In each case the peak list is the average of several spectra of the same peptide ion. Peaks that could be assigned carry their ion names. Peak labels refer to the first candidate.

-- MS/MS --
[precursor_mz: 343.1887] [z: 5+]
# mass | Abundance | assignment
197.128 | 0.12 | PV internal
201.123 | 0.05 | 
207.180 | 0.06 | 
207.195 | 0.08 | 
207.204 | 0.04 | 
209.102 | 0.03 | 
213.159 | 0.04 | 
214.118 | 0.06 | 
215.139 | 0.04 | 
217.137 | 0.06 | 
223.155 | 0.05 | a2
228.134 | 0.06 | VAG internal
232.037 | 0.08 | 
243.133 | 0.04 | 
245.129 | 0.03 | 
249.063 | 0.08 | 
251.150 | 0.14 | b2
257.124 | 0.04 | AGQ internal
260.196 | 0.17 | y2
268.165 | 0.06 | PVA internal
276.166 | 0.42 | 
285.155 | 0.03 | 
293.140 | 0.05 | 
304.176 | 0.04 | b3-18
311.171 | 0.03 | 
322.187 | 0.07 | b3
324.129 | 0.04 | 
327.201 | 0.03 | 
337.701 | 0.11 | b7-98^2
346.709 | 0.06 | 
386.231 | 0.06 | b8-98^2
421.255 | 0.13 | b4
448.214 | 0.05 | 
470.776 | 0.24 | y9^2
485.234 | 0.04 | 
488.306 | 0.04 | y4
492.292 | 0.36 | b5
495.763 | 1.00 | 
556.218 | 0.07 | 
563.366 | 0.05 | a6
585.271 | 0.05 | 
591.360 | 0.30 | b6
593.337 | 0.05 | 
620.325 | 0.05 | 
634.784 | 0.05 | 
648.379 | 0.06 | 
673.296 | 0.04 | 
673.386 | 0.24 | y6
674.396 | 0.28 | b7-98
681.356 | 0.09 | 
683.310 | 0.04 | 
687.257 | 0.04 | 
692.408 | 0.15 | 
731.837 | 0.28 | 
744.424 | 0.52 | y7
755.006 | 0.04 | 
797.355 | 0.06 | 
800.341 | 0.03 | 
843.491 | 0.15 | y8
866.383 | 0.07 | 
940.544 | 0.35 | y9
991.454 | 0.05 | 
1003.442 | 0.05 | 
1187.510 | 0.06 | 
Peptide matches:
1. HLAVAVT[Phospho]PVAGQLDLK	high
Modified residues: phosphorylation on T7; Elemental formula: C74H127N20O24P; Theoretical neutral mass: 1710.9070 Da; Explained intensity: 49%; Residues whose order the peaks leave open: H1-L2, G11-Q12, L13-D14, L15-K16

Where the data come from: The sample analysed here came from Escherichia coli. Fragmentation: HCD.